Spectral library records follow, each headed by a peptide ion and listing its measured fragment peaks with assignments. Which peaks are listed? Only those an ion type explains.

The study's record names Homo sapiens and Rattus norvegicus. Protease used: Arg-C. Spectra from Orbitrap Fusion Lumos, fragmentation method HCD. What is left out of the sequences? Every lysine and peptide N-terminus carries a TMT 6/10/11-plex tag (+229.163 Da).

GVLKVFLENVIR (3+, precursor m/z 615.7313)
    175.118; 100 <y1+>
    230.171; 80 <intact tag>
    271.179; 20 <y2-NH3+>
    287.193; 24 <b1+>
    358.264; 25 <a2+>
    386.263; 43 <b2+>
    387.276; 18 <y3+>
    428.809; 54 <b4++>
    478.342; 47 <b5++>
    499.348; 25 <b3+>
    501.311; 44 <y4+>
    551.879; 63 <b6++>
    608.418; 41 <b7++>
    672.943; 75 <b8++>
    729.966; 78 <b9++>
    779.495; 41 <b10++>
    890.512; 42 <y7+>
    989.595; 27 <y8+>
ID confidence: 0.99

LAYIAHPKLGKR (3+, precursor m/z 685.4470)
    110.071; 19 <imm(H)>
    175.118; 13 <y1+>
    230.170; 100 <intact tag>
    315.265; 13 <a1+>
    343.251; 20 <b1+>
    414.290; 20 <b2+>
    577.354; 17 <b3+>
    578.905; 19 <y6++>
    679.766; 19 <precursor-NH3+++>
    690.429; 21 <b4+>
ID confidence: 0.99